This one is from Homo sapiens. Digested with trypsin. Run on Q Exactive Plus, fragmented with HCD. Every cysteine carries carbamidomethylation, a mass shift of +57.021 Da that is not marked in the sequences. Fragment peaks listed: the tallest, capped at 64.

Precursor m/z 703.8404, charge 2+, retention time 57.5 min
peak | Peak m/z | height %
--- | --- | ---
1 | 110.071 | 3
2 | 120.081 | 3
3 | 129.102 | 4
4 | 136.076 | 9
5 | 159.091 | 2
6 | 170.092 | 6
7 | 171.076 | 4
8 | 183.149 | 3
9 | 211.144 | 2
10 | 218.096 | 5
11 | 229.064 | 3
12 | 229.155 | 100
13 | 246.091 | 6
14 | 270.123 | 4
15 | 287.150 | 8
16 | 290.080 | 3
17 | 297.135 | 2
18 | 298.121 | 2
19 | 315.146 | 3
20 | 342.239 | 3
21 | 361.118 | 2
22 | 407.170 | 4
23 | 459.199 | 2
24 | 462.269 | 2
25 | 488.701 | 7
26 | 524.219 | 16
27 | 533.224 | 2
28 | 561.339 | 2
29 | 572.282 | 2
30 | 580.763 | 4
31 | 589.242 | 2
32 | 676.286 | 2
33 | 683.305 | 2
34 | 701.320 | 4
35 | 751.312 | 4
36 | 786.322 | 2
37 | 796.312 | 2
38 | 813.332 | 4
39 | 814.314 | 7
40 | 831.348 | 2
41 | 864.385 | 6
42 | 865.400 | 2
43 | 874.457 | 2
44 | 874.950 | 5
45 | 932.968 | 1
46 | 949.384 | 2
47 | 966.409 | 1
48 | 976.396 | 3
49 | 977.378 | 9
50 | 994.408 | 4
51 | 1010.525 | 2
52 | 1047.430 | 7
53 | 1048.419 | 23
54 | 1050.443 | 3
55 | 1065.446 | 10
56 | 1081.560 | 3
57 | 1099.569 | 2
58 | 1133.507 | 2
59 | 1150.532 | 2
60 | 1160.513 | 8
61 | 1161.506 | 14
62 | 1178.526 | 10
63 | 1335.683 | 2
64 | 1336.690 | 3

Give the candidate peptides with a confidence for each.
QWYESHYALPL (99%)

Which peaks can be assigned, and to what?
y2 229.16 | y3 342.24 | b2 315.15 | b6 831.35 | b7 994.41 | b8 1065.45 | b8²⁺ 533.22 | b9 1178.53 | y2-H2O 211.14 | b2-H2O 297.14 | b2-NH3 298.12 | b4-H2O 589.24 | b6-H2O 813.33 | b6-NH3 814.31 | b6-H2O²⁺ 407.17 | b7-H2O 976.40 | b7-NH3 977.38 | b7-H2O²⁺ 488.70 | b8-H2O 1047.43 | b8-NH3 1048.42 | b8-H2O²⁺ 524.22 | b9-H2O 1160.51 | b9-NH3 1161.51 | b9-H2O²⁺ 580.76 | a2 287.15 | a7 966.41 | a9 1150.53 | int. SHYA 459.20 | immonium H 110.07 | immonium Y 136.08 | immonium W 159.09

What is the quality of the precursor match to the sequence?
By calculation the m/z is 703.8406, which means an error of -0.3 ppm.

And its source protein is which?
Small ribosomal subunit protein eS8 (RPS8, P62241), residues 111 to 121.

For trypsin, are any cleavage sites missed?
None present.